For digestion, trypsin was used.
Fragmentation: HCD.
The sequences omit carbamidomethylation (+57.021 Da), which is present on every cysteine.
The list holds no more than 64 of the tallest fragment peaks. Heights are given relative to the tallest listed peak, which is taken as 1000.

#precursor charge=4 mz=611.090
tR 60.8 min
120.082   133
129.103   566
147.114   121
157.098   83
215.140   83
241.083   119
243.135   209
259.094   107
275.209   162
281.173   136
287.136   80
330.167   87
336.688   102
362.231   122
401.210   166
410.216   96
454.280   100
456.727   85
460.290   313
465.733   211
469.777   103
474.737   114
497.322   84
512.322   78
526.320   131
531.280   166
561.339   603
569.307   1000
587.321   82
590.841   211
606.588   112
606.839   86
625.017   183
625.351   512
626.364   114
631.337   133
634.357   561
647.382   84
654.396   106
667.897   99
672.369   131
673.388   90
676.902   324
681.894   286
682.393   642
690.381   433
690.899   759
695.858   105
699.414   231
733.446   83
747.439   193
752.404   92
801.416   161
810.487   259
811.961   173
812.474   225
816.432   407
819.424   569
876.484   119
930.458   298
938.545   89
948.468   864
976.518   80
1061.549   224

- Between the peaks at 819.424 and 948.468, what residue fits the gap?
  The two peaks differ by 129.044; this matches glutamate (E), residue mass 129.043.

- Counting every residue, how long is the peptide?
  A total of 22 residues.

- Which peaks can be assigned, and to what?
  569.31 b5, 948.47 y8, 690.90 b13^2, 682.39 b6, 561.34 y5, 819.42 y7, 129.10 y1-H2O, 634.36 b12^2, 625.35 b12-H2O^2, 690.38 y6, 816.43 y15^2, 460.29 y4, 930.46 y8-H2O, 681.89 b13-H2O^2, 810.49 b7, 1061.55 y9, 465.73 y8-H2O^2, 590.84 b11^2, 243.14 internal-LE, 747.44 b14^2, 625.02 y17^3, 811.96 b15^2, 531.28 y9^2, 401.21 y7-H2O^2, 275.21 y2, 801.42 y7-H2O, 281.17 y5^2, 631.34 y11^2, 672.37 y6-H2O, 526.32 b10^2, 147.11 y1, 241.08 internal-EE-H2O, 876.48 b16^2, 474.74 y8^2, 606.59 precursor-H2O^4, 259.09 internal-EE, 654.40 a6, 695.86 y12^2, 469.78 b9^2, 336.69 y6-H2O^2, 454.28 b4, 410.22 y7^2, 752.40 y13^2, 938.55 b9, 330.17 internal-LES, 606.84 precursor-NH3^4, 157.10 a2, 215.14 internal-LE-CO, 587.32 y16^3, 287.14 internal-TGQ

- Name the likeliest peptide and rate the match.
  {"SPLRDLKGALESLIEEETGQKK": "99%"}